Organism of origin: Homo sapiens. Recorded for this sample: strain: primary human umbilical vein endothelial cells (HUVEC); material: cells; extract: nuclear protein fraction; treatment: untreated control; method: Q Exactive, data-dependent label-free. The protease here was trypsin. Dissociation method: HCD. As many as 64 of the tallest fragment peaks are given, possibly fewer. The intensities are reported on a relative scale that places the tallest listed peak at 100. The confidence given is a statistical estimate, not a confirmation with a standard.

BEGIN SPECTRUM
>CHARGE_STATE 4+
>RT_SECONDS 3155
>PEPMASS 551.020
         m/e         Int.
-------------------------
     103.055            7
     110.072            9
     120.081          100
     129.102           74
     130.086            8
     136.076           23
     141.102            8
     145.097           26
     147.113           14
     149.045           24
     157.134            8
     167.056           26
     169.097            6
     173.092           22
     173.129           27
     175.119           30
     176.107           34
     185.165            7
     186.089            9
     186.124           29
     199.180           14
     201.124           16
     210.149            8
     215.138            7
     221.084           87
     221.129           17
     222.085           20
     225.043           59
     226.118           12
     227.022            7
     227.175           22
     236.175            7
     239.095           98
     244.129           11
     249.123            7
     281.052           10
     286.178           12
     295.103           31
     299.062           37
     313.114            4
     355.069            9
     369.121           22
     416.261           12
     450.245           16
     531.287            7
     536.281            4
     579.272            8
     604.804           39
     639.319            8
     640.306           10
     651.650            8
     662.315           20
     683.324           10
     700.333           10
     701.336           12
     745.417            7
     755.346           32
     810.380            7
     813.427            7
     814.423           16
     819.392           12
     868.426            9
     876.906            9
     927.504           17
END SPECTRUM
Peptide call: FTSLDKGEN(+0.98)GTLSREDFQR (0.90)
Explained intensity: 23%
Backbone bonds with an ion: 8 of 18
Protein: Calcineurin B homologous protein 1 (CHP1, Q99653)
Protein positions: 35-53
Organism: Homo sapiens
Observed mass: 2200.051 Da
What each peak is: 120.081 imm F, 604.804 y10++, 755.346 y13++, 175.119 y1, 662.315 y11++, 221.129 a2, 450.245 y3, 819.392 y14++, 876.906 y15++, 651.650 y17+++, 810.380 b15-NH3++, 249.123 b2